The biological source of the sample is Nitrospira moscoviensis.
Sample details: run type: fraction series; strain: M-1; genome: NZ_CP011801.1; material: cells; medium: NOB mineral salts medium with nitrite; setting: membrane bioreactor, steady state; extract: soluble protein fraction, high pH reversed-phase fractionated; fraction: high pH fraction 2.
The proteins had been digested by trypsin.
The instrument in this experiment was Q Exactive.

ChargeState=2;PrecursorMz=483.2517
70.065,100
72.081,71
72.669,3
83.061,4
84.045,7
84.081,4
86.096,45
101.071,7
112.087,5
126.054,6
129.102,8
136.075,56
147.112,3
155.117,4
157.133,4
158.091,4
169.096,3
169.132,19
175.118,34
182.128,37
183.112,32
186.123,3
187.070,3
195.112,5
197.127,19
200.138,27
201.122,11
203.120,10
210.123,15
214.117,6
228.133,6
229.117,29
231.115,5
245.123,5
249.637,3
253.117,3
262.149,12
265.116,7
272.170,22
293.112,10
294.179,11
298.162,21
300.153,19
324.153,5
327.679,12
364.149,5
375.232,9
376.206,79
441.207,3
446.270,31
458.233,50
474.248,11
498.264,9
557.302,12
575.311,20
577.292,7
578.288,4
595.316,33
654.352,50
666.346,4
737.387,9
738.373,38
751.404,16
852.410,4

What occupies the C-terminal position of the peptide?
Arginine, R.

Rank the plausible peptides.
QVYEAISR (confidence 95%)

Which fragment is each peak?
imm(V) (72.081), imm(E-H2O) (84.045), imm(L/I) (86.096), a(1) (101.071), imm(R-NH3) (112.087), imm(Y) (136.075), y(1)-NH3 (158.091), y(1) (175.118), a(2) (200.138), b(2)-H2O (210.123), b(2) (228.133), y(2)-NH3 (245.123), y(2) (262.149), internal-YEA (364.149), y(3) (375.232), y(4) (446.270), parent-H2O²⁺ (474.248), y(5)-H2O (557.302), y(5) (575.311), y(6) (738.373)
Likely also present: LDAAPPEPR [z=2] - b(2) (229.117), y(2) (272.170), b(3) (300.153), y(4) (498.264), y(5) (595.316), y(7) (737.387), y(8) (852.410)